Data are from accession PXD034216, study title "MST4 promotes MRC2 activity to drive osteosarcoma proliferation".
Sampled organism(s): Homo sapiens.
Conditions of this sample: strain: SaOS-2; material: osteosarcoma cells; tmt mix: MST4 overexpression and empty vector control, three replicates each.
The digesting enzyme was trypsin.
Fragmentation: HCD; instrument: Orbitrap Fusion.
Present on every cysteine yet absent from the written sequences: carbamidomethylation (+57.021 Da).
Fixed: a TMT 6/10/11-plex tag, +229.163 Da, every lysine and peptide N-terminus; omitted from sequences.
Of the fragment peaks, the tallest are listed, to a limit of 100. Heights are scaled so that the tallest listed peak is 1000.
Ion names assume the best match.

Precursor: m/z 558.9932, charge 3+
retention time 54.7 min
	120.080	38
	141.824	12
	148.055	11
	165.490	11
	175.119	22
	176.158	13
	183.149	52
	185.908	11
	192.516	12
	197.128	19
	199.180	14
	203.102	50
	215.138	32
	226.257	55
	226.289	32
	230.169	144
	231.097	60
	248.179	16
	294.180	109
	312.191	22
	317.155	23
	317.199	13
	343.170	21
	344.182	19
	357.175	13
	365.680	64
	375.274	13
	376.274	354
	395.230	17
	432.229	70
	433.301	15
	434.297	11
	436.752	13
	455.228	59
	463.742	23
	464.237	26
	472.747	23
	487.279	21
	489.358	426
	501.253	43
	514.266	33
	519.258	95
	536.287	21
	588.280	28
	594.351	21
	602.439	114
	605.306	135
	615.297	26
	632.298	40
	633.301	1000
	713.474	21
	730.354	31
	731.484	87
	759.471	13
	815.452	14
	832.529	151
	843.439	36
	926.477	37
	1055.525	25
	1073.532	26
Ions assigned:
- 633.301: b4+
- 489.358: y2+
- 376.274: y1+
- 832.529: y5+
- 230.169: tag ion
- 605.306: a4+
- 602.439: y3+
- 294.180: internal PLT-H2O
- 519.258: b3+
- 731.484: y4+
- 432.229: b2+
- 231.097: internal TE
- 203.102: internal TE-CO
- 501.253: b3-H2O+
- 926.477: b7-H2O+
- 843.439: b6+
- 215.138: internal LT
- 730.354: b5+
- 1073.532: b8+
- 615.297: b4-H2O+
- 1055.525: b8-H2O+
- 312.191: internal PLT
- 713.474: y4-H2O+
- 197.128: internal LT-H2O
- 344.182: internal LTE
- 317.199: b1+
Call: SDSNPLTEILK - 0.99
Mods: only the fixed ones | Theoretical neutral mass: 1673.9605 Da | Precursor error: -1.7 ppm | Bond coverage: 10 of 10 | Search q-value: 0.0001 | Species: Homo sapiens | Measured neutral mass: 1673.958 Da